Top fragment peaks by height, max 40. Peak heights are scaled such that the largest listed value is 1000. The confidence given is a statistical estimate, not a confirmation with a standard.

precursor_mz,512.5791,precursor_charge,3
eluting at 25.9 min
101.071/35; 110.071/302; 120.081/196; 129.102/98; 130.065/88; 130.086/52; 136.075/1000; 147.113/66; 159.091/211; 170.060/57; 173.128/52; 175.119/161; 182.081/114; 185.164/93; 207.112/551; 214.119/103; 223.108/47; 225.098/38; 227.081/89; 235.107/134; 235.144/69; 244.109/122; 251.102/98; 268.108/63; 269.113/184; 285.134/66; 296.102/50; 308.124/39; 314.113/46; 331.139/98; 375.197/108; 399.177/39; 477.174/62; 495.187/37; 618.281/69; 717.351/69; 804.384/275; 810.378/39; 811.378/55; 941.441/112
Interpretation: AYVNFHSVQDAER (confidence 0.99)
Molecular formula: C67H98N20O22 | Theoretical neutral mass: 1534.7165 Da | Matched intensity: 63% | Bond coverage: 7 of 12 | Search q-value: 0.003 | Observed mass: 1534.715 Da | Residues whose order the peaks leave open: A1-Y2, V3-F5, Q9-D10, A11-E12
Annotated peaks: y1 at 175.12; y3 at 375.20; y5 at 618.28; y6 at 717.35; y7 at 804.38; y8 at 941.44; b2 at 235.11; a2 at 207.11; internal VN at 214.12; internal HS at 225.10; internal FH at 285.13; internal NFH at 399.18; imm(Q) at 101.07; imm(H) at 110.07; imm(F) at 120.08; imm(Y) at 136.08

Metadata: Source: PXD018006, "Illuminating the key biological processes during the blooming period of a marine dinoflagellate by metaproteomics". The sample analysed here came from Prorocentrum donghaiense. Conditions of this sample: material: cells (field phytoplankton); setting: coastal sea, dinoflagellate bloom area; extract: tryptic peptides, high-pH reversed-phase fraction. Digestion: trypsin. The peptide ions were fragmented by HCD; the mass spectrometer was Q Exactive HF.